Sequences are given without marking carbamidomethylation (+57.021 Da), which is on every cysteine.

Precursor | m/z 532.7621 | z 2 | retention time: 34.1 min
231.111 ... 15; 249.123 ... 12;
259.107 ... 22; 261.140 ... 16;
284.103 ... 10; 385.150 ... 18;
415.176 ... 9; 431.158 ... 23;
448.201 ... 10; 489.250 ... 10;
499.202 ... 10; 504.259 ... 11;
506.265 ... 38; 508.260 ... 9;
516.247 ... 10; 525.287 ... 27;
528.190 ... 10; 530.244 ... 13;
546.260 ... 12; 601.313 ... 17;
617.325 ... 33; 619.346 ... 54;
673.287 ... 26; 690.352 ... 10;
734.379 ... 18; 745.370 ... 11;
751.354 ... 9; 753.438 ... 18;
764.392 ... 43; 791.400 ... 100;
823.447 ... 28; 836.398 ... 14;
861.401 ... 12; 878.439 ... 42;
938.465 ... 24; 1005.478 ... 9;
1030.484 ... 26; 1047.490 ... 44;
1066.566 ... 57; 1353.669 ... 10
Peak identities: y5+ 617.325, y6+ +F 764.392, y7+ +N 878.439, b3+ +WNF 448.201, y7-NH3+ 861.401, b2-NH3+ 284.103
Putative peptide: WNFNIENK, good
Modified residues: none
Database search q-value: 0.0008
Measured neutral mass: 1063.510 Da
Order taken from the database: N4-K8

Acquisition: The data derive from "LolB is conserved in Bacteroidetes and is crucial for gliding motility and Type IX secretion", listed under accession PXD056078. The material is from Flavobacterium johnsoniae. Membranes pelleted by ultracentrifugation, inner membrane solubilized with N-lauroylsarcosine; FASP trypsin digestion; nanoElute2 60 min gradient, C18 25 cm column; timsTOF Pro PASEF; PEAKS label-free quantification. The protein sample was treated with trypsin for digestion. The instrument was timsTOF Pro.